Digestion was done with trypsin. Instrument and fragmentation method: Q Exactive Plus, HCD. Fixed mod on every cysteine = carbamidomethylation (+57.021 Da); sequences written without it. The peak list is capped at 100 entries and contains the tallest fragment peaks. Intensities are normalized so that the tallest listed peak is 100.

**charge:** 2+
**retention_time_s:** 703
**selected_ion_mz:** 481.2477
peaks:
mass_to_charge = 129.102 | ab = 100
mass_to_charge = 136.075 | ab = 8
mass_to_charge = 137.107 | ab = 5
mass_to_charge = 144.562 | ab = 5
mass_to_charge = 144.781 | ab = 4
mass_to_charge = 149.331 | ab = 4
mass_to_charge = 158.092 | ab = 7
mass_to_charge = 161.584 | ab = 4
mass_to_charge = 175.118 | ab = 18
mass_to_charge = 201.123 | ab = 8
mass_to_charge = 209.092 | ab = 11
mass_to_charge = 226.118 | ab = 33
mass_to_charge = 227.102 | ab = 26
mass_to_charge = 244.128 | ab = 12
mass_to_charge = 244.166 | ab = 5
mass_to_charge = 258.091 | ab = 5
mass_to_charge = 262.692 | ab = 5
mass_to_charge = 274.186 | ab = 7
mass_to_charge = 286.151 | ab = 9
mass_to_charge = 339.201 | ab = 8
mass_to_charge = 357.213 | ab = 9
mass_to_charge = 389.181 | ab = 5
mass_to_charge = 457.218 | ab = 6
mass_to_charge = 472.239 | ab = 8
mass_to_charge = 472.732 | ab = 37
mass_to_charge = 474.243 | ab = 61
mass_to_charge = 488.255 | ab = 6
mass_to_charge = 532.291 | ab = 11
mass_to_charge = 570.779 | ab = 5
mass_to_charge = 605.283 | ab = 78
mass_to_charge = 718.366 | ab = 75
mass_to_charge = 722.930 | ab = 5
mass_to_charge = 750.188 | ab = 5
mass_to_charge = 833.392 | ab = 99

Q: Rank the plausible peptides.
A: KDIMGNQR
Conf.: 99%

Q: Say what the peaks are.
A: 158.092 = y1-NH3, 175.118 = y1, 226.118 = b2-H2O, 227.102 = b2-NH3, 244.128 = b2, 286.151 = y2-NH3, 339.201 = b3-H2O, 357.213 = b3, 457.218 = y4-NH3, 472.239 = precursor-H2O++, 472.732 = precursor-NH3++, 474.243 = y4, 488.255 = b4, 605.283 = y5, 718.366 = y6, 833.392 = y7